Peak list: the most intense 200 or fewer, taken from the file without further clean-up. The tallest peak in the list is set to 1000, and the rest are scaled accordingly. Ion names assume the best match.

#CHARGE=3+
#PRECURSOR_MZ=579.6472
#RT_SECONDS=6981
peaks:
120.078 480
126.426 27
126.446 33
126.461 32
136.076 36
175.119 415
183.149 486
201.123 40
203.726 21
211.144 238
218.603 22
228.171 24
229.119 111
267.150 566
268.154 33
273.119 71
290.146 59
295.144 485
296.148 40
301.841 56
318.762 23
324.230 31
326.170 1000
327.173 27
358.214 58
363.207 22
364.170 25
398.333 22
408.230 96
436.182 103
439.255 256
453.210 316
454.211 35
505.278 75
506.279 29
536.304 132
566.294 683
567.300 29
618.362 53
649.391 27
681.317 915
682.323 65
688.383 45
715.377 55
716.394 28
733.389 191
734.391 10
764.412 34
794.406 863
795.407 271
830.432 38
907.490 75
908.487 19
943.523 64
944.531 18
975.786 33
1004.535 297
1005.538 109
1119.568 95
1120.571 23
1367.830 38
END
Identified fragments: 120.078 immonium F, 136.076 immonium Y, 175.119 y1, 183.149 LP-CO internal, 201.123 LD-CO internal, 211.144 LP internal, 229.119 LD internal, 267.150 a2, 268.154 a2 M+1, 273.119 y2-NH3, 290.146 y2, 295.144 b2, 296.148 b2 M+1, 324.230 LPL internal, 326.170 PLD internal, 327.173 PLD internal M+1, 358.214 FLP internal, 408.230 b3, 436.182 y3-NH3, 439.255 LPLD internal, 453.210 y3, 454.211 y3 M+1, 505.278 b4, 506.279 b4 M+1, 536.304 PLDPI internal, 566.294 y4, 567.300 y4 M+1, 618.362 b5, 649.391 PLDPIL internal, 681.317 y5, 682.323 y5 M+1, 715.377 b6-H2O, 733.389 b6, 734.391 b6 M+1, 794.406 y6, 795.407 y6 M+1, 830.432 b7, 907.490 y7, 908.487 y7 M+1, 943.523 b8, 944.531 b8 M+1, 1004.535 y8, 1005.538 y8 M+1, 1119.568 y9, 1120.571 y9 M+1
Top candidate: FFLPLDPILDIYDR (99%)
Mods: none | Formula: C85H125N17O22 | Monoisotopic mass: 1735.9185 Da | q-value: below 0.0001 | Protein match: TNT domain-containing protein (SMACR_01206, A0A8S8ZUK3) | Position in protein: 86-99 | Protein's organism: Sordaria macrospora | Measured neutral mass: 1735.920 Da | Stretches of unproven order: none

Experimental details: The sample was taken from Sordaria macrospora. Experimental condition: strain: R19027 (wild type); genotype: wild type; genome: PRJNA391581; material: mycelium; time: 7 days; medium: BMM liquid medium; method: trypsin digestion, pH 8. The proteins were cleaved with trypsin.